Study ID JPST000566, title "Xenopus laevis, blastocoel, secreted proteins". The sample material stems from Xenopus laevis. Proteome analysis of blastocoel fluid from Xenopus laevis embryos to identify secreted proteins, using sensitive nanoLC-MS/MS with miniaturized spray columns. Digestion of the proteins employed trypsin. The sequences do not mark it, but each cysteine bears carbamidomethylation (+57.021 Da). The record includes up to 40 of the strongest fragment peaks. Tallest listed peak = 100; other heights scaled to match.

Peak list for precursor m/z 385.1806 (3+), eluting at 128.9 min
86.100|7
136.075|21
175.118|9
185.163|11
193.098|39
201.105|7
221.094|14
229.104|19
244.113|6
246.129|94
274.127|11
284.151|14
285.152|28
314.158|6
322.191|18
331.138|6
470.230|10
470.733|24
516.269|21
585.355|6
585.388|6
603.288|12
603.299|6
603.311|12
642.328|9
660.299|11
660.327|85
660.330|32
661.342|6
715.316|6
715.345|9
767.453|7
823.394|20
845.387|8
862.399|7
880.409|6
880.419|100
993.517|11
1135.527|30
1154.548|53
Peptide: CLGYGSGHFR [99%]
PTMs: only the fixed ones | Error: +5.6 ppm | Matched intensity: 48% | Order not shown by the fragments: G7-H8
Explained peaks: 86.10 immonium L/I, 136.08 immonium Y, 175.12 y1+, 193.10 int. GY-CO, 221.09 int. GY, 246.13 a2+, 274.13 b2+, 322.19 y2+, 331.14 b3+, 516.27 y4+, 603.30 y5+, 642.33 y6-H2O+, 660.33 y6+, 661.34 y6+ 13C, 823.39 y7+, 862.40 y8-H2O+, 880.41 y8+, 993.52 y9+